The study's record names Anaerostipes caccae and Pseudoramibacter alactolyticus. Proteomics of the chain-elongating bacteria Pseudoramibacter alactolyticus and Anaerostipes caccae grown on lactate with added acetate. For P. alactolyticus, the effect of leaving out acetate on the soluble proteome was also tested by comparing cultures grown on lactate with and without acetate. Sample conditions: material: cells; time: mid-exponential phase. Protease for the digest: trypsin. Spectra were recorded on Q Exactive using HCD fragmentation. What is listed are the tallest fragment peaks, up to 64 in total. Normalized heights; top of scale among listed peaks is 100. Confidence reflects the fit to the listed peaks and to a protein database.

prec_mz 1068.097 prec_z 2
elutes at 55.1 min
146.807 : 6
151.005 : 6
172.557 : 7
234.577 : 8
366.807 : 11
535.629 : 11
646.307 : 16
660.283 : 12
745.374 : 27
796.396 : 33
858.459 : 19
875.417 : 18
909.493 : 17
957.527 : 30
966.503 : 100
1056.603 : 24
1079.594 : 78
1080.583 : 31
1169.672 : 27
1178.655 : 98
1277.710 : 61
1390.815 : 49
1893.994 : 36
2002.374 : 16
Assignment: IKSDSDVLVVIGIGGSYLGSR (confidence 90%)
Elemental formula: C94H159N25O31 | Matched intensity: 72% | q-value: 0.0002 | Protein: Glucose-6-phosphate isomerase (pgi, B0MH85) | Observed mass: 2134.179 Da | Order not fixed by the main ion series: I1-K2, S3-D6, G12-I13, G14-R21
Identified fragments: y8 = 796.396 | y10 = 966.503 | y11 = 1079.594 | y12 = 1178.655 | y14 = 1390.815 | y19 = 1893.994 | b6 = 646.307 | b7 = 745.374 | b8 = 858.459 | b9 = 957.527 | b10 = 1056.603 | b11 = 1169.672